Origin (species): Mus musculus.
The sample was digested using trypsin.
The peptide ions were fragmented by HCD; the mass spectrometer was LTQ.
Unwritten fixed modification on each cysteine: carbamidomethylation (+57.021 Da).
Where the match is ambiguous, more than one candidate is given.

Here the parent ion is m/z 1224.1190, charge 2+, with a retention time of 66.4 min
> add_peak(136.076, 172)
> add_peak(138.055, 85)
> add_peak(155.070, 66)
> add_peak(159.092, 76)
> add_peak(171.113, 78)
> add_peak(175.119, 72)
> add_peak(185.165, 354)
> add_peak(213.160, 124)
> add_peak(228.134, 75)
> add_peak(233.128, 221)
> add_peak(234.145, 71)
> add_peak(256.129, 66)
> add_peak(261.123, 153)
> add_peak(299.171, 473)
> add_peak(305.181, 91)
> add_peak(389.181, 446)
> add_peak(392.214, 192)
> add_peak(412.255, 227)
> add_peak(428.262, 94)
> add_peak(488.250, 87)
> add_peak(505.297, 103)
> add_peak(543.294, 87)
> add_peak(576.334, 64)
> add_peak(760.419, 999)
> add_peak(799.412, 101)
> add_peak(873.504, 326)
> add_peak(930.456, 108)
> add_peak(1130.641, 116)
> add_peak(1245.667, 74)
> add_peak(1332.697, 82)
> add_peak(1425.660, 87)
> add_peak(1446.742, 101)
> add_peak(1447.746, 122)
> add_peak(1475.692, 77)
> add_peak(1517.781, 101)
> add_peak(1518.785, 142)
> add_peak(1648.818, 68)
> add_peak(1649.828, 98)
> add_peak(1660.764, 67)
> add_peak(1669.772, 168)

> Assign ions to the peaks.
234.145 [y2], 305.181 [y3], 392.214 [y4], 505.297 [y5], 576.334 [y6], 760.419 [y8], 873.504 [y9], 1130.641 [y12], 1245.667 [y13], 1332.697 [y14], 1446.742 [y15], 1517.781 [y16], 1648.818 [y17], 171.113 [b2], 299.171 [b3], 412.255 [b4], 543.294 [b5], 799.412 [b7], 930.456 [b8], 228.134 [internal VQ], 256.129 [internal PSA], 1447.746 [y15 iso1], 1518.785 [y16 iso1], 1649.828 [y17 iso1]

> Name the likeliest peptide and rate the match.
#1 AVQLMQQMANSN[Deamidated]GSILPSALSASK, probability 0.98

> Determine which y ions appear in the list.
y2, y3, y4, y5, y6, y8, y9, y12, y13, y14, y15, y16 and y17.

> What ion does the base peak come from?
The ion observed at m/z 760.419 is y8. It represents the last 8 residues (PSALSASK), charge 1+.